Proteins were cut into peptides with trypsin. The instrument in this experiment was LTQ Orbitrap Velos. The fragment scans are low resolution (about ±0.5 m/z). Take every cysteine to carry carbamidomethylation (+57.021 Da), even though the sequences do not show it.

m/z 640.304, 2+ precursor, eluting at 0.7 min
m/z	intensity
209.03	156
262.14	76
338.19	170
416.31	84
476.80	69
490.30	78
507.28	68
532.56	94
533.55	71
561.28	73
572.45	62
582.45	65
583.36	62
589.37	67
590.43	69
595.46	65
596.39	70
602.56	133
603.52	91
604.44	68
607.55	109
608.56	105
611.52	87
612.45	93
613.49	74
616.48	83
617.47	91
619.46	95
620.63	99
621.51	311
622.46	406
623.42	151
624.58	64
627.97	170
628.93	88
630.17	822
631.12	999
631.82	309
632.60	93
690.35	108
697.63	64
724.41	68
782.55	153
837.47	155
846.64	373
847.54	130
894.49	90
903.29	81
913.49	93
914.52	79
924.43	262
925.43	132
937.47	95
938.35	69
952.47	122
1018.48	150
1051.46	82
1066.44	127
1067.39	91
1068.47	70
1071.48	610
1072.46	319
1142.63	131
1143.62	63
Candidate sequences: {"HAFSFAEVESR": 0.99}
Formula: C57H82N16O18
Theoretical neutral mass: 1278.5993 Da
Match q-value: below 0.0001
Measured neutral mass: 1278.593 Da
Order taken from the database: V8-E9, S10-R11
Ion assignments: 209.03 b2 | 262.14 y2 | 338.19 b3-18 | 490.30 y4 | 590.43 b5 | 619.46 y5 | 631.12 p-18^2+ | 690.35 y6 | 837.47 y7 | 924.43 y8 | 925.43 y8 isotope | 1018.48 b9 | 1071.48 y9 | 1072.46 y9 isotope | 1142.63 y10 | 1143.62 y10 isotope